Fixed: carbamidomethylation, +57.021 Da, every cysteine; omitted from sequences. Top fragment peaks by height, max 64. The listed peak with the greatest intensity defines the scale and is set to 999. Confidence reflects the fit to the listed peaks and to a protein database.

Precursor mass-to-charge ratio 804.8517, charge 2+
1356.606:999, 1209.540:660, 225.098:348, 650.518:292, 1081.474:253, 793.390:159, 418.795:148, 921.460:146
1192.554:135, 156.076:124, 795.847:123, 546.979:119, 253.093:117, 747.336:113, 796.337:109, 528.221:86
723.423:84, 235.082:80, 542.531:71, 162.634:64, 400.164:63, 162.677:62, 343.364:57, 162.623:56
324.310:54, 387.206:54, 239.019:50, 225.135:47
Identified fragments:
* 225.098 = a2
* 235.082 = b2-H2O
* 253.093 = b2
* 400.164 = b3
* 528.221 = b4
* 747.336 = y11++
* 793.390 = y6
* 795.847 = precursor-H2O++
* 796.337 = precursor-NH3++
* 921.460 = y7
* 1081.474 = y8
* 1209.540 = y9
* 1356.606 = y10
Top hit: N(deam)HFQCQYNNNIR
Assignment confidence: 0.99
Alternative assignments: none found
Chemical formula: C67H97N23O22S | Monoisotopic mass: 1607.6899 Da | Intensity explained: 70% | Cleavages seen: 6 of 11

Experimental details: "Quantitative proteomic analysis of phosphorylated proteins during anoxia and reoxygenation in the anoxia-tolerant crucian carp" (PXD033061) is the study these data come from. Sample origin: Carassius carassius. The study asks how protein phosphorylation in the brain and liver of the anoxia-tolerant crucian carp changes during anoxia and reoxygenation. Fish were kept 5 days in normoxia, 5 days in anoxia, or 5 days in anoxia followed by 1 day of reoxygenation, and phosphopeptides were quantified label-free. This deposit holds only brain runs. The sample: material: brain; extract: phosphopeptides (TiO2 enrichment). enzyme=trypsin. Measured on Q Exactive.